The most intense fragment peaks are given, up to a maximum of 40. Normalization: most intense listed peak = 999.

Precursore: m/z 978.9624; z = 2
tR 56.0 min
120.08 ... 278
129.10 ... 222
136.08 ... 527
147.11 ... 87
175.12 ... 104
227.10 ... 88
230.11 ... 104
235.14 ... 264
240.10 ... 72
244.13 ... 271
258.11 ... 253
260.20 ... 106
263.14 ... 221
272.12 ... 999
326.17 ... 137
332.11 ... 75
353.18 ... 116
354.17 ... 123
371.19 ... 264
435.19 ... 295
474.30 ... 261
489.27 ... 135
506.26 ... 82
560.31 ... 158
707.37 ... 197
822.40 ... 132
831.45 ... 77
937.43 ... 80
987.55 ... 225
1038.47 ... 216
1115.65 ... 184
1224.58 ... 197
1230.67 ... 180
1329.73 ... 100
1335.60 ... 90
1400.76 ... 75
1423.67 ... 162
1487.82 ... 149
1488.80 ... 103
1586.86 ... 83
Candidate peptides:
#1 DGVYVAQSVTDDFANDLK (firm)
Modifications: none; Matched intensity: 63%; Protein: Catalase B (catB, Q92405); Measured neutral mass: 1955.910 Da
Assigned peaks:
120.08 ... 278 = F immonium
129.10 ... 222 = y(1)-H2O
136.08 ... 527 = Y immonium
147.11 ... 87 = y(1)
175.12 ... 104 = ?
227.10 ... 88 = ?
230.11 ... 104 = ?
235.14 ... 264 = internal-VY-CO
240.10 ... 72 = ?
244.13 ... 271 = a(3)
258.11 ... 253 = ?
260.20 ... 106 = y(2)
263.14 ... 221 = internal-VY
272.12 ... 999 = b(3)
326.17 ... 137 = ?
332.11 ... 75 = internal-TDD
353.18 ... 116 = ?
354.17 ... 123 = ?
371.19 ... 264 = ?
435.19 ... 295 = b(4)
474.30 ... 261 = ?
489.27 ... 135 = y(4)
506.26 ... 82 = ?
560.31 ... 158 = y(5)
707.37 ... 197 = y(6)
822.40 ... 132 = y(7)
831.45 ... 77 = ?
937.43 ... 80 = y(8)
987.55 ... 225 = ?
1038.47 ... 216 = y(9)
1115.65 ... 184 = ?
1224.58 ... 197 = y(11)
1230.67 ... 180 = ?
1329.73 ... 100 = ?
1335.60 ... 90 = y(12)-NH3
1400.76 ... 75 = ?
1423.67 ... 162 = y(13)
1487.82 ... 149 = ?
1488.80 ... 103 = ?
1586.86 ... 83 = ?

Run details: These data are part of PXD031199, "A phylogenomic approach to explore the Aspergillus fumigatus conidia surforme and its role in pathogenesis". Sample details: material: conidial surface peptides (trypsin shaving); medium: potato dextrose agar. enzyme=trypsin. MS/MS acquired on Q Exactive HF.